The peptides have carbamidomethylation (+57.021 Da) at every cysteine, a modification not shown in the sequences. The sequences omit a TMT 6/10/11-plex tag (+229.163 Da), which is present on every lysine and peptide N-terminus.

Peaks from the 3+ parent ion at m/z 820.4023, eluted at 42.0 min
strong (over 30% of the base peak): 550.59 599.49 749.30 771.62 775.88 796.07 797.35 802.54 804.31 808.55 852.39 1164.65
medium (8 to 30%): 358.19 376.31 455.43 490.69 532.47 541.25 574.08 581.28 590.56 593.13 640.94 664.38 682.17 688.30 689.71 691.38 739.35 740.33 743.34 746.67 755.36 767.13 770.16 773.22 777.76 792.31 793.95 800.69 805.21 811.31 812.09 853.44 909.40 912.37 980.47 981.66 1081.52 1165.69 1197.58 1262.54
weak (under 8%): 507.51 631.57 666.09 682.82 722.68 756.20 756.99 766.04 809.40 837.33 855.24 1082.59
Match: QPGQVIGATT[Phospho]PSTGS[Phospho]PTNK, likely, 65%; else QPGQVIGATTPS[Phospho]TGS[Phospho]PTNK, unlikely, 15%; else QPGQVIGATTPST[Phospho]GS[Phospho]PTNK, unlikely, 5%
The peaks do not settle the modification site.
Source protein: YEATS domain-containing protein 2 (YEATS2, Q9ULM3) | Location: 505-523 | Species: Homo sapiens | Precursor neutral mass: 2458.185 Da
Marked peaks, taking the likeliest candidate:
mz,ion
358.19,b(1)
376.31,y(1)
541.25,b(9)++
550.59,y(8)++ or y(9)-H3PO4++
599.49,y(9)++
640.94,y(10)-H3PO4++
688.30,y(4)
689.71,y(10)++
691.38,y(11)-H3PO4++
739.35,b(5)
740.33,y(11)++
755.36,y(13)-H3PO4++
775.88,y(12)++
793.95,b(14)-H2O++
802.54,b(14)++
804.31,y(13)++
852.39,b(6)
853.44,b(6) isotope
855.24,y(5)
909.40,b(7)
912.37,y(6)
980.47,b(8)
981.66,b(8) isotope
1081.52,b(9)
1082.59,b(9) isotope
1164.65,b(10)-H3PO4
1165.69,b(10)-H3PO4 isotope
1197.58,y(9)
1262.54,b(10)

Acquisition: The biological material was derived from Homo sapiens. Experimental condition: strain: HEK293T; material: cells; extract: phosphopeptide enrichment (Fe-NTA); fraction: 5. Digestion: trypsin. Data were collected with CID fragmentation on Orbitrap Fusion Lumos. Fragment tolerance: 0.5 m/z.